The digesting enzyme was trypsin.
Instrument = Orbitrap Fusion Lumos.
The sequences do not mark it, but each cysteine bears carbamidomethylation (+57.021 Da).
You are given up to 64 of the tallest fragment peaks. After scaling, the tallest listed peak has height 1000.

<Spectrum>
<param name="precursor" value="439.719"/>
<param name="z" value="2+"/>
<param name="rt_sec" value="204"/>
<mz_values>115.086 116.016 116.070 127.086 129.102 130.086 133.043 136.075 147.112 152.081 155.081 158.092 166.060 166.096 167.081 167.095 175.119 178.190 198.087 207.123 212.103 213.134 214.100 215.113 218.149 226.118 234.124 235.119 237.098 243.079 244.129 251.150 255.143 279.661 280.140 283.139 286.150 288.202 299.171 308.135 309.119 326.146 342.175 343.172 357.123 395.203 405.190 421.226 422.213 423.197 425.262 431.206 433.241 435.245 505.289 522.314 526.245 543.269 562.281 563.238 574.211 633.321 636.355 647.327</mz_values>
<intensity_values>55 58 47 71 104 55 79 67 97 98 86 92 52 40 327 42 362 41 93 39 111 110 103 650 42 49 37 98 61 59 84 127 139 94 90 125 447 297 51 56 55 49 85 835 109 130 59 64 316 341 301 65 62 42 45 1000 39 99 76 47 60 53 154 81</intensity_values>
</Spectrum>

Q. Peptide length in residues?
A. 7 residues in total.

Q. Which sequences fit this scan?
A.
1. (pyro)-QMNPHIR	very strong, 99%

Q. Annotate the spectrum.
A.
mz,ion
522.314,y4
175.119,y1
425.262,y3
288.202,y2
636.355,y5
357.123,b3
158.092,y1-17
431.206,precursor-17^2
574.211,b5-17
243.079,b2
505.289,y4-17

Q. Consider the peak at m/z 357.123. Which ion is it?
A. m/z 357.123 corresponds to b3, i.e. the first 3 residues (QMN), charge 1+.

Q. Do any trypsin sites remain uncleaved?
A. The peptide contains none.

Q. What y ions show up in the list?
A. y1, y2, y3, y4 and y5.

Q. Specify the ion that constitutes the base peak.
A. Identity of m/z 522.314: y4 - the last 4 residues (PHIR), charge 1+.